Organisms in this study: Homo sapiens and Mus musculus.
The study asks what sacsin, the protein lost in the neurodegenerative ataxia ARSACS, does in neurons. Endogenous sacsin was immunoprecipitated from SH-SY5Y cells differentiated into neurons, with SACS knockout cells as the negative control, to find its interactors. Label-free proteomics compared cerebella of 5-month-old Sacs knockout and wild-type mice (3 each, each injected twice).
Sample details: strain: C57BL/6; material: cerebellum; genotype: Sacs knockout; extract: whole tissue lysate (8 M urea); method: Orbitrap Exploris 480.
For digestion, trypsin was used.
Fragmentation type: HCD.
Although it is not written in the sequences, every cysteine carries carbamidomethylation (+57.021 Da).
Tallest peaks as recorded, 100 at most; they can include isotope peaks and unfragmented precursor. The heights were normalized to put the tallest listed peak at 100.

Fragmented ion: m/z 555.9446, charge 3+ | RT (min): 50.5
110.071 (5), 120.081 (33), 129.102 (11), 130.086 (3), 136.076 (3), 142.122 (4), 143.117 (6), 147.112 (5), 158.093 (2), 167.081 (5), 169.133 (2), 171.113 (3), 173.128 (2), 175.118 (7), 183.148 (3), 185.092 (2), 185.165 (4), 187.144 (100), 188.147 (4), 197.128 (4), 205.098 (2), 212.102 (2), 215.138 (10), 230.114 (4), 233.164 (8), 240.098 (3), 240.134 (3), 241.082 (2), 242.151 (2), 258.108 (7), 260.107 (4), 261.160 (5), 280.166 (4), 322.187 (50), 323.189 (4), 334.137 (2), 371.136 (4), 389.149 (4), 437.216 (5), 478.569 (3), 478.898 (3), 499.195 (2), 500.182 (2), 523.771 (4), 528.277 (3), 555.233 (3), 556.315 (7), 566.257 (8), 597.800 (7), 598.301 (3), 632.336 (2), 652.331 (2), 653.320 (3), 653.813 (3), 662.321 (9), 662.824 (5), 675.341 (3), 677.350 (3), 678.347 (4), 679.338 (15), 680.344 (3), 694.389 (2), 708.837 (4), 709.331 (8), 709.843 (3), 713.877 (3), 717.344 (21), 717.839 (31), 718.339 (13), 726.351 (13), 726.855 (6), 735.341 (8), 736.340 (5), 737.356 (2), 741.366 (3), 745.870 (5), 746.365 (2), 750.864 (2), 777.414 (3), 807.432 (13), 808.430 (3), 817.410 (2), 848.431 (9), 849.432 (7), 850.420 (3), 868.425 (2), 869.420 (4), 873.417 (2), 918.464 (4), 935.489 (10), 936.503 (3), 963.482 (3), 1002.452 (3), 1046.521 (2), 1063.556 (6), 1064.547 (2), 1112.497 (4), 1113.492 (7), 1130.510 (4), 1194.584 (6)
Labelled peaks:
175.118,y1 +R
322.187,y2 +F
437.216,y3 +D
566.257,y4 +E
679.338,y5 +L
807.432,y6 +K
935.489,y7 +Q
1063.556,y8 +Q
1194.584,y9 +M
597.800,y9++
662.321,y10++ +E
726.351,y11++ +Q
215.138,b2 +TI
158.093,y1-NH3
918.464,y7-NH3
1046.521,y8-NH3
523.771,y8-NH3++
653.320,y10-H2O++
653.813,y10-NH3++
717.344,y11-H2O++
717.839,y11-NH3++
197.128,b2-H2O
737.356,b12-H2O++
187.144,a2
230.114,internal-QE-CO
240.098,internal-QE-H2O
242.151,internal-IQ
258.108,internal-QE
260.107,internal-MQ
371.136,internal-QEM-H2O
389.149,internal-QEM
120.081,immonium F
188.147,a2 iso1
323.189,y2 iso1
598.301,y9++ iso1
662.824,y10++ iso1
680.344,y5 iso1
718.339,y11-NH3++ iso1
726.855,y11++ iso1
808.430,y6 iso1
Best hit: TIQEMQQKLEDFR 99%
PTMs: none
Theoretical neutral mass: 1664.8192 Da
Precursor mass error: -4.3 ppm
Matched intensity: 66%
Cleavages seen: 11 of 12
Precursor neutral mass: 1664.812 Da
Stretches of unproven order: T1-I2